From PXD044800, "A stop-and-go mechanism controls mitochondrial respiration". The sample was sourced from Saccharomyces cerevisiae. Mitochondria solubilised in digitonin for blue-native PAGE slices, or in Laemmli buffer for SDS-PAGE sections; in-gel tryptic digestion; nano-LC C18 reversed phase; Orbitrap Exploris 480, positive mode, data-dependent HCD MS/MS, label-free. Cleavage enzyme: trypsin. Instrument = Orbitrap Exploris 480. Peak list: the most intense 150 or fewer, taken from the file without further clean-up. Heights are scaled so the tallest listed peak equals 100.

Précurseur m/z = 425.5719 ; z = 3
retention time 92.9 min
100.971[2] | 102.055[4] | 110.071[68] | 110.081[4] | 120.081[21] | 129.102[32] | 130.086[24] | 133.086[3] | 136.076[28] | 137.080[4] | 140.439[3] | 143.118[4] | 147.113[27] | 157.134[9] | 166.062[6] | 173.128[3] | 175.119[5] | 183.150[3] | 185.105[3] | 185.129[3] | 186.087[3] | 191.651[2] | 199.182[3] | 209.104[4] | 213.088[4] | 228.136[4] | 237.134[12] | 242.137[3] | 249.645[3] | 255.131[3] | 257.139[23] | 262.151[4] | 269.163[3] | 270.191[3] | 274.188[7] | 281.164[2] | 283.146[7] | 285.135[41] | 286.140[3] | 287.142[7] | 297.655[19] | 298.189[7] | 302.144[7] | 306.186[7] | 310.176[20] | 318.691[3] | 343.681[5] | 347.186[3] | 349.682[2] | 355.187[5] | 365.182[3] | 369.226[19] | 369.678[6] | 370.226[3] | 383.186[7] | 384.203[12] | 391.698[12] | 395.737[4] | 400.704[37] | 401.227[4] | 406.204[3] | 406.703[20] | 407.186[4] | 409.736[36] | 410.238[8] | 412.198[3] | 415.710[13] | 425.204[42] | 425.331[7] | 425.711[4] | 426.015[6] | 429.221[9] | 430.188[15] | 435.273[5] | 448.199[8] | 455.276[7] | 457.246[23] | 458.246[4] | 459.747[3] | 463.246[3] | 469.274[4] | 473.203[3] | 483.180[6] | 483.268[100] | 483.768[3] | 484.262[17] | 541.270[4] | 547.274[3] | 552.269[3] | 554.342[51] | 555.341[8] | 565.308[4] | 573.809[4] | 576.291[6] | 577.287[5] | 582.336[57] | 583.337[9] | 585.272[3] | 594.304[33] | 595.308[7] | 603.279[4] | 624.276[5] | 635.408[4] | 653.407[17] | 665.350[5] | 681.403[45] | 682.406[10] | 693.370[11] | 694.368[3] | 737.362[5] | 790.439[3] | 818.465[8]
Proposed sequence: [+27.9949]-RIANVVHFYK, probability 80%
Fragment assignments: [(110.071, "imm(H)"), (120.081, "imm(F)"), (129.102, "y1-H2O"), (130.086, "y1-NH3"), (136.076, "imm(Y)"), (137.080, "imm(Y) M+1"), (147.113, "y1"), (157.134, "int IA-CO"), (185.105, "b1"), (185.129, "int IA"), (186.087, "int AN"), (237.134, "int VH"), (242.137, "b4^2+"), (257.139, "int HF-CO"), (270.191, "a2"), (281.164, "b2-NH3"), (285.135, "int HF"), (286.140, "int HF M+1"), (297.655, "y4^2+"), (298.189, "b2"), (310.176, "y2"), (347.186, "y5^2+"), (369.226, "b3"), (370.226, "b3 M+1"), (384.203, "int VHF"), (401.227, "b7-NH3^2+"), (409.736, "b7^2+"), (410.238, "b7^2+ M+1"), (448.199, "int HFY"), (455.276, "a4"), (457.246, "y3"), (458.246, "y3 M+1"), (483.268, "b4"), (554.342, "a5"), (555.341, "a5 M+1"), (565.308, "b5-NH3"), (576.291, "y4-H2O"), (582.336, "b5"), (583.337, "b5 M+1"), (594.304, "y4"), (595.308, "y4 M+1"), (653.407, "a6"), (681.403, "b6"), (682.406, "b6 M+1"), (693.370, "y5"), (694.368, "y5 M+1"), (818.465, "b7")]